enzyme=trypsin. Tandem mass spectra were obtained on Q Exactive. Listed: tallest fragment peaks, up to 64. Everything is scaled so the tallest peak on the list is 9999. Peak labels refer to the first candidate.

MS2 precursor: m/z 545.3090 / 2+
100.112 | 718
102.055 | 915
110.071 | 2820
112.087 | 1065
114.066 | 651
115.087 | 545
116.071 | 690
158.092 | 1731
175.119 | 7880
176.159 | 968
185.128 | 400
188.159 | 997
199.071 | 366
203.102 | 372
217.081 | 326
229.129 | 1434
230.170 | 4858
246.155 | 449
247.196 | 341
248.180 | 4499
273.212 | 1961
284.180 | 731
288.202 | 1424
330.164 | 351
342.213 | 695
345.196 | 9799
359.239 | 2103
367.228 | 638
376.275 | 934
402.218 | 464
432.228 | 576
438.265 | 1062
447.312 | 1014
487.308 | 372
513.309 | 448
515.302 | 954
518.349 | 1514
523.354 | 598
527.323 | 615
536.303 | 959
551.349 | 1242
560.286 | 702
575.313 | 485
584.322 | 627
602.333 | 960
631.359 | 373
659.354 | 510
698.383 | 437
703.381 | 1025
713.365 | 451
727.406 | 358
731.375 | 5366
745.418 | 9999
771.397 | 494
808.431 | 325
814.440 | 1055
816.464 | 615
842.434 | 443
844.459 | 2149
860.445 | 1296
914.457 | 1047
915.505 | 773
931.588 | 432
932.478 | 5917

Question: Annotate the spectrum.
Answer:
- 745.418: y7
- 345.196: b1
- 175.119: y1
- 731.375: b5
- 230.170: cleaved tag
- 844.459: b6
- 359.239: y3
- 158.092: y1-NH3
- 229.129: y2-NH3
- 112.087: imm(R-NH3)
- 703.381: a5
- 602.333: b4
- 536.303: precursor-H2O++
- 515.302: b3
- 102.055: imm(E)
- 915.505: b7
- 342.213: y3-NH3
- 584.322: b4-H2O
- 816.464: a6
- 575.313: y5
- 402.218: b2
- 713.365: b5-H2O
- 246.155: y2
- 185.128: internal-LA
- 487.308: a3
- 199.071: internal-SE-H2O
- 727.406: y7-H2O
- 330.164: internal-ISE
- 217.081: internal-SE

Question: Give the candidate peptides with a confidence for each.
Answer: (+229.16)-N(+0.98)GISELAR
ID confidence: firm, 99%
Could also be: none

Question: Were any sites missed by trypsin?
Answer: No missed cleavages.

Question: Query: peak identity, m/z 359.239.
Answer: mz=359.239; ion=y3; description=the last 3 residues (LAR), charge 1+

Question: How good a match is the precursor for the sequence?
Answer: Error +0.5 ppm vs. calculated m/z 545.3087.